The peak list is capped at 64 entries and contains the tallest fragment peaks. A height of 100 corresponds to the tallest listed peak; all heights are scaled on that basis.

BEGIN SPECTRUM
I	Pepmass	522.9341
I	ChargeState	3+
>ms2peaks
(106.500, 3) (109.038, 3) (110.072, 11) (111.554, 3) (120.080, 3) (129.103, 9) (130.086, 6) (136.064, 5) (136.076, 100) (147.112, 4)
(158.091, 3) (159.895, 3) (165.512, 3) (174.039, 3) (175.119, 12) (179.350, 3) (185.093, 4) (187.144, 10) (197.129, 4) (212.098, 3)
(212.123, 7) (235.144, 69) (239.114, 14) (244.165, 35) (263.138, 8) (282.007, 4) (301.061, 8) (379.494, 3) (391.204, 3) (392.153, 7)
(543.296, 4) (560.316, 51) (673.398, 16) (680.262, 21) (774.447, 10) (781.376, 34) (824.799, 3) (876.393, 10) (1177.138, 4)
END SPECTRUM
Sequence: HTPDGGDITIGQTVR
ID confidence: 90%
Precursor mass error: +0.4 ppm
Explained intensity: 27%
Bond coverage: 6 of 14
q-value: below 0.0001
Taxon: Bacillus subtilis
Fragment matches: 175.119: y1; 560.316: y5; 673.398: y6; 774.447: y7; 239.114: b2; 680.262: b7; 158.091: y1-NH3; 110.072: immonium H

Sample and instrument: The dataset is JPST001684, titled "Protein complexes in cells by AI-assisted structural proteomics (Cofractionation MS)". The sample analysed here came from Bacillus subtilis subsp. subtilis str. 168. Recorded for this sample: strain: 168. Cleaved with trypsin. Analysis was carried out on Q Exactive.